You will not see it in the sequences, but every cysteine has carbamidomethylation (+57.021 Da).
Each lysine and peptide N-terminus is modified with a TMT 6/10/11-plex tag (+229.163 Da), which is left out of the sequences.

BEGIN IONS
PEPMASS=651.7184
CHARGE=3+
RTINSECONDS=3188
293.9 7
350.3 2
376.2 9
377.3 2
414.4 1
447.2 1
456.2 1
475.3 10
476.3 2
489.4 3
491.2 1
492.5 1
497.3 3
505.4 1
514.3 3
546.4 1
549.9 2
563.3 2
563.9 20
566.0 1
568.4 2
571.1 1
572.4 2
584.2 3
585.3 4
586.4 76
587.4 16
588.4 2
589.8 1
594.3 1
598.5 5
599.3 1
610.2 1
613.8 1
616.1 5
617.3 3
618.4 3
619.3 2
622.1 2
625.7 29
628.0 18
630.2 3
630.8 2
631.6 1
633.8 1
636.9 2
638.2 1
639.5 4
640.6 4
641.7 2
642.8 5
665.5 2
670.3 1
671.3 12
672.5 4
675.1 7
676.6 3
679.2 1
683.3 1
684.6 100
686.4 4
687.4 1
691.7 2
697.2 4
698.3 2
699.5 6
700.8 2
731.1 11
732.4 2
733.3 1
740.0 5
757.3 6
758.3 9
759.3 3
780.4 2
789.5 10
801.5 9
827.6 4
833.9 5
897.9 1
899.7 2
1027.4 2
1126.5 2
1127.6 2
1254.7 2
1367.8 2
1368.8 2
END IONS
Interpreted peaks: 684.6 b12(2+) | 586.4 y3 | 563.9 b10(2+) | 628.0 b11(2+) | 587.4 y3 isotope | 671.3 b5 | 731.1 y12-H2O(2+) | 475.3 b3 | 789.5 b14(2+) | 758.3 b6 | 376.2 y1 | 293.9 y3(2+) | 699.5 y4 | 598.5 y9(2+) | 740.0 y12(2+) | 827.6 y5 | 672.5 b5 isotope | 514.3 b9(2+) | 489.4 y2 | 759.3 b6 isotope | 1367.8 b12 | 350.3 y4(2+) | 476.3 b3 isotope | 377.3 y1 isotope | 1368.8 b12 isotope
Best candidate: SASPVSPDGVQIPLK
Est. probability: 99%
PTMs: only the fixed ones; Formula: C82[13C]8H151N19[15N]2O26; Theoretical neutral mass: 1952.1348 Da; Precursor mass error: -0.7 ppm; Explained intensity: 67%; Cleavages seen: 9 of 14; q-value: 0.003; Organism: Homo sapiens; Precursor neutral mass: 1952.133 Da; Peptide ends: one end was not made by the enzyme; Residues the ladder does not order: S1-S3, P4-V5, P7-G9

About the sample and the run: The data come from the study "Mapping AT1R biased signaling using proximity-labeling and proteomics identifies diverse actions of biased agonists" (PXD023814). Derived from Homo sapiens. Recorded for this sample: material: cells (streptavidin-enriched proximity-labeled proteins); genotype: doxycycline-inducible AT1R-APEX overexpression; extract: biotin-streptavidin enrichment; method: TMT multiplexed labeling, Orbitrap. The digestion used trypsin. Fragmentation was carried out by CID. Low-resolution MS/MS; allow 0.5 m/z on fragment masses.